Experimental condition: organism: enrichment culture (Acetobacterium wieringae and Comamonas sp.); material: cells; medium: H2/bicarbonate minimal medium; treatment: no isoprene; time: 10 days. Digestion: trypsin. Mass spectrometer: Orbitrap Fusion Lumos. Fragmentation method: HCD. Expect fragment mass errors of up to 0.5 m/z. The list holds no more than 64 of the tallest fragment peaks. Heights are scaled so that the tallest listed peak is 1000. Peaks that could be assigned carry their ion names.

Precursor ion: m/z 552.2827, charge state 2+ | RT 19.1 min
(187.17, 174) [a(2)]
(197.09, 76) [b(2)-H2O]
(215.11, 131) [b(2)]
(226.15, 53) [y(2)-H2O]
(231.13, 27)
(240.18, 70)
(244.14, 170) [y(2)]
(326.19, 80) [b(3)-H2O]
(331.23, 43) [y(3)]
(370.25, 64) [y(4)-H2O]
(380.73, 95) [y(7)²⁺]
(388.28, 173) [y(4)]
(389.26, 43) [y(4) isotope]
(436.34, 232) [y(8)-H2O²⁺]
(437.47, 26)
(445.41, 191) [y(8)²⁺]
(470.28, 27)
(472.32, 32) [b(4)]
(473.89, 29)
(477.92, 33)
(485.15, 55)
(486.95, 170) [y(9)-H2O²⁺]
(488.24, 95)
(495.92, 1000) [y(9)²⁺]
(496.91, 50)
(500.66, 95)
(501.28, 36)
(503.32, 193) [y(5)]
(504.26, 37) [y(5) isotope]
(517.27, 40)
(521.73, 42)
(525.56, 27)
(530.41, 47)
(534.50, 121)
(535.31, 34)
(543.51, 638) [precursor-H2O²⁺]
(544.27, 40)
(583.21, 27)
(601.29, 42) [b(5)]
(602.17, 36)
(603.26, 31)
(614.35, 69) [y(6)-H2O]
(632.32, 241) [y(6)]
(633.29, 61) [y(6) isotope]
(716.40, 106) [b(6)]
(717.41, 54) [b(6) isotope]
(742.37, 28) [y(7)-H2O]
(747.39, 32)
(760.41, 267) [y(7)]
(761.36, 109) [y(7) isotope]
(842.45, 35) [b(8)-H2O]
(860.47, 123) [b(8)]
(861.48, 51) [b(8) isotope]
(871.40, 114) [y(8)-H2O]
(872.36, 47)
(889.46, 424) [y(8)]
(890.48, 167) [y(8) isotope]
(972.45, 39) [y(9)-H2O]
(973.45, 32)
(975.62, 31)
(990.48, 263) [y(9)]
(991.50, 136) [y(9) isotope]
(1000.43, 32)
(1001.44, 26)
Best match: ITEKEDGSPK (high)
Modified residues: none
Elemental formula: C46H78N12O19
Precursor mass error: +0.2 ppm
Bond coverage: 8 of 9
Stretches of unproven order: P9-K10